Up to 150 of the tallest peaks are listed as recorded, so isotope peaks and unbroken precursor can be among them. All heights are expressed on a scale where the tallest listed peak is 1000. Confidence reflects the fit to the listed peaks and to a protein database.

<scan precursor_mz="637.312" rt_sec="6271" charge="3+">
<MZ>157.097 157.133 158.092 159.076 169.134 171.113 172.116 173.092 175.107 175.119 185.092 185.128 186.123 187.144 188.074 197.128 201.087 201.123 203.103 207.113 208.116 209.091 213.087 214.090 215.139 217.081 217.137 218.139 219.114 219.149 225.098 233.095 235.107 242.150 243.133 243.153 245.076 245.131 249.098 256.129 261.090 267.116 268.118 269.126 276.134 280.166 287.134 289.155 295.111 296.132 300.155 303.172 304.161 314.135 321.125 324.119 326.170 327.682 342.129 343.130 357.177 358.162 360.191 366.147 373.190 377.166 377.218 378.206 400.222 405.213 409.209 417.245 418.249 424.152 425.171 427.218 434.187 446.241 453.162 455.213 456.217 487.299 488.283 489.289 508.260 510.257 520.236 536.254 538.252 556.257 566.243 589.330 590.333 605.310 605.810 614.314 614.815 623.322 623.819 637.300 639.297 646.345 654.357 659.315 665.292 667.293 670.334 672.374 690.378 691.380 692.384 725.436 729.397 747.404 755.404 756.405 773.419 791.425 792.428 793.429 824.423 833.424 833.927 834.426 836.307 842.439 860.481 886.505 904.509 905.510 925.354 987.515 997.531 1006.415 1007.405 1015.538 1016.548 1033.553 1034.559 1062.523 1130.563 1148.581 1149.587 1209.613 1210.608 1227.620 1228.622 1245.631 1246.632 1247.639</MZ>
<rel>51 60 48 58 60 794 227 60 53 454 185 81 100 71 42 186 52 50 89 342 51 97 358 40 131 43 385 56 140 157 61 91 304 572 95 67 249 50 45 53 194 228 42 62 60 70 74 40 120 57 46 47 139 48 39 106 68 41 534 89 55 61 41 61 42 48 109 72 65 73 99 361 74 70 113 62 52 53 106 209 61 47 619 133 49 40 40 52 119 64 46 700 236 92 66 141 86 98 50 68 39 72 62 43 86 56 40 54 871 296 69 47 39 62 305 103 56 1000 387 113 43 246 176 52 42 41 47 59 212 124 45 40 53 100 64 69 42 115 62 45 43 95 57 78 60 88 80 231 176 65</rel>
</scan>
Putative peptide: GLAYMEPDELTTTALER [confident]
Elemental formula: C82H132N20O30S | Calculated monoisotopic mass: 1908.9139 Da | Share of listed intensity explained: 73% | Backbone bonds with an ion: 15 of 16 | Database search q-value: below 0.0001 | Protein match: Amidohydrolase domain protein (SPOA0316, Q5LKR5) | Residues: 327-343 | Observed mass: 1908.914 Da | Residues the ladder does not order: G1-L2
Explained peaks: 157.133 -> int. LA-CO, 158.092 -> y1-NH3, 171.113 -> b2, 172.116 -> b2 M+1, 173.092 -> int. TA, 175.107 -> int. TT-CO, 175.119 -> y1, 185.092 -> int. PD-CO, 185.128 -> int. LA, 187.144 -> int. LT-CO, 197.128 -> int. LT-H2O, 203.103 -> int. TT, 207.113 -> int. AY-CO, 208.116 -> int. AY-CO M+1, 213.087 -> int. PD, 214.090 -> int. PD M+1, 215.139 -> int. LT, 217.081 -> int. DE-CO, 233.095 -> int. ME-CO, 235.107 -> int. AY, 242.150 -> b3, 243.133 -> int. EL, 243.153 -> b3 M+1, 245.076 -> int. DE, 261.090 -> int. ME, 267.116 -> int. YM-CO, 268.118 -> int. YM-CO M+1, 287.134 -> y2-NH3, 295.111 -> int. YM, 304.161 -> y2, 324.119 -> int. EPD-H2O, 342.129 -> int. EPD, 343.130 -> int. EPD M+1, 358.162 -> int. DEL, 366.147 -> int. AYM, 377.218 -> a4, 400.222 -> y3-NH3, 405.213 -> b4, 417.245 -> y3, 418.249 -> y3 M+1, 424.152 -> int. YME, 455.213 -> int. PDEL, 456.217 -> int. PDEL M+1, 488.283 -> y4, 489.289 -> y4 M+1, 508.260 -> a5, 536.254 -> b5, 556.257 -> int. PDELT, 589.330 -> y5, 590.333 -> y5 M+1, 614.314 -> y11-H2O++, 614.815 -> y11-H2O++ M+1, 623.322 -> y11++, 623.819 -> y11++ M+1, 637.300 -> a6, 665.292 -> b6, 690.378 -> y6, 691.380 -> y6 M+1, 692.384 -> y6 M+2, 773.419 -> y7-H2O, 791.425 -> y7, 792.428 -> y7 M+1, 793.429 -> y7 M+2, 886.505 -> y8-H2O, 904.509 -> y8, 905.510 -> y8 M+1, 1006.415 -> b9, 1015.538 -> y9-H2O, 1016.548 -> y9-H2O M+1, 1033.553 -> y9, 1034.559 -> y9 M+1, 1130.563 -> y10-H2O, 1148.581 -> y10, 1149.587 -> y10 M+1, 1227.620 -> y11-H2O, 1228.622 -> y11-H2O M+1, 1245.631 -> y11, 1246.632 -> y11 M+1, 1247.639 -> y11 M+2

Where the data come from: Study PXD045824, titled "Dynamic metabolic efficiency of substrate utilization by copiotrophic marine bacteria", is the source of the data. Species in the dataset: Alteromonas macleodii and Ruegeria pomeroyi DSS-3. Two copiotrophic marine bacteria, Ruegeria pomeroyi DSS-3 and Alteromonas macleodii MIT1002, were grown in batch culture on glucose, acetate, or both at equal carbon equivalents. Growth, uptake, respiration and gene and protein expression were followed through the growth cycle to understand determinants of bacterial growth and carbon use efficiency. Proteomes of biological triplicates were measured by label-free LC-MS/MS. Sample conditions: strain: DSS-3; material: cells; medium: glucose + acetate. Proteolysis was carried out with trypsin. The instrument used was Orbitrap Fusion.